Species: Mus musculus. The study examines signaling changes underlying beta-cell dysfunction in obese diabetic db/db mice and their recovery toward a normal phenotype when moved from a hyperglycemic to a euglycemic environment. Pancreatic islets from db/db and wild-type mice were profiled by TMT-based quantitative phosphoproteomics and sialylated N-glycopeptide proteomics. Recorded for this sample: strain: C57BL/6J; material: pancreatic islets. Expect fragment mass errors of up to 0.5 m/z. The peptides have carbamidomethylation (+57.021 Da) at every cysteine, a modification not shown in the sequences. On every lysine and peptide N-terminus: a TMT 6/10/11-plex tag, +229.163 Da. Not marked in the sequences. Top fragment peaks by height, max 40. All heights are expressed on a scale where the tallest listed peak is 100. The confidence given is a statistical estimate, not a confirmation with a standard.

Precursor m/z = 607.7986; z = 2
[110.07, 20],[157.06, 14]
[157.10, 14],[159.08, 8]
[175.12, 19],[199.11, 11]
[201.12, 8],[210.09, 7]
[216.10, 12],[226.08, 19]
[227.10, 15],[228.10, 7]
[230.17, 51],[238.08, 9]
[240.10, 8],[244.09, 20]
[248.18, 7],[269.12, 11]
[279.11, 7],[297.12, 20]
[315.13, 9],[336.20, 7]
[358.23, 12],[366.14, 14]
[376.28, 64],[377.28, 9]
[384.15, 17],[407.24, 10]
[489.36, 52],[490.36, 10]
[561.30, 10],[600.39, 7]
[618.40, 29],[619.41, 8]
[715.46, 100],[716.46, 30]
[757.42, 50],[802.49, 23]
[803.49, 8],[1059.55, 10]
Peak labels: 175.12: y1 +R | 618.40: b4 | 715.46: b5 +P | 802.49: b6 +S | 157.06: y1-H2O | 244.09: y2-H3PO4 | 489.36: a3 | 315.13: y3-H3PO4 or a1 | 619.41: b4 13C | 716.46: b5 13C | 803.49: b6 13C
Likeliest peptide: ISSTPSAS[Phospho]R [low]